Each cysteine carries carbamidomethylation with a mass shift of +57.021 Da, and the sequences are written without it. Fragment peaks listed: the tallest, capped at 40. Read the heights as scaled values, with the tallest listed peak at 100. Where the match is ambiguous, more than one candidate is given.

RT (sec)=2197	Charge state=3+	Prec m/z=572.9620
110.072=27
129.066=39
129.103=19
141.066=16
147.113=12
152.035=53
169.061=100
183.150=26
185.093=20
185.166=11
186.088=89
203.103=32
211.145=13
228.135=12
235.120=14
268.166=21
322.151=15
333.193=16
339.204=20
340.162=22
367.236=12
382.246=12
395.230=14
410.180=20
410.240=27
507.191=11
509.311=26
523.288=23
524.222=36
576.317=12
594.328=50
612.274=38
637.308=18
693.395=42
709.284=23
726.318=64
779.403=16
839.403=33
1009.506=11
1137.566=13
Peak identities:
y2 203.103
y3 340.162
y6 612.274
y7 726.318
y8 839.403
y10 1009.506
y12 1137.566
b2 186.088
b9 779.403
y2-H2O 185.093
y3-H2O 322.151
y7-NH3 709.284
b2-NH3 169.061
int. GA 129.066
int. PL-CO 183.150
int. PL 211.145
int. IN 228.135
int. HP 235.120
int. PLG 268.166
int. PLGA 339.204
int. PSPL 395.230
int. GSQH 410.180
int. PLGAA 410.240
int. PLGAAV 509.311
int. PSPLGA 523.288
H immonium 110.072
Candidate sequences:
1) GQPSPLGAAVINGSQHPS, very high, 99%
Modifications: none
Chemical formula: C73H117N23O25
Calculated mass: 1715.8591 Da
Mass error: +3.0 ppm
Explained intensity: 70%
Neutral mass: 1715.864 Da

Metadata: Organism of origin: Homo sapiens. Peptide fragmentation: HCD.